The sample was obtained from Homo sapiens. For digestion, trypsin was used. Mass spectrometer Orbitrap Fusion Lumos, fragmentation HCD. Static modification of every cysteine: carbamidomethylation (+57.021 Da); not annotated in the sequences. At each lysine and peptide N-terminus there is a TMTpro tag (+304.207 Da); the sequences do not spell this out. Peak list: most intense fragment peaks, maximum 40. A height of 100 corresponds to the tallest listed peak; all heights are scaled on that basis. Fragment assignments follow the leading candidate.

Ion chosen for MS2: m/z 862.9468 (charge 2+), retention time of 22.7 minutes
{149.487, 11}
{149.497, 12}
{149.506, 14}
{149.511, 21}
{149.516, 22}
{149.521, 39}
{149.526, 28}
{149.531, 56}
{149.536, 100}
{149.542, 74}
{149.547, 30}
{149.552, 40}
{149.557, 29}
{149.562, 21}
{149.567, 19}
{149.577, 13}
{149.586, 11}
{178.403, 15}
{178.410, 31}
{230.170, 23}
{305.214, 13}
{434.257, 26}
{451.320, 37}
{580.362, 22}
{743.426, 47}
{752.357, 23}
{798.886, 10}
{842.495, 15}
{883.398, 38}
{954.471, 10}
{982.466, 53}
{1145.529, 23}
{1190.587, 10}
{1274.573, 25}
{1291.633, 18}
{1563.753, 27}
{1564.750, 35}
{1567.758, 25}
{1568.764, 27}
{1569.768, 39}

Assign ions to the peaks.
451.320 -> y1+; 580.362 -> y2+; 743.426 -> y3+; 842.495 -> y4+; 1190.587 -> y7+; 1291.633 -> y8+; 434.257 -> b1+; 752.357 -> b4+; 883.398 -> b5+; 982.466 -> b6+; 1145.529 -> b7+; 1274.573 -> b8+; 954.471 -> a6+; 305.214 -> intact tag

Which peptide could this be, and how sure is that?
ETGCMVYEK, 99%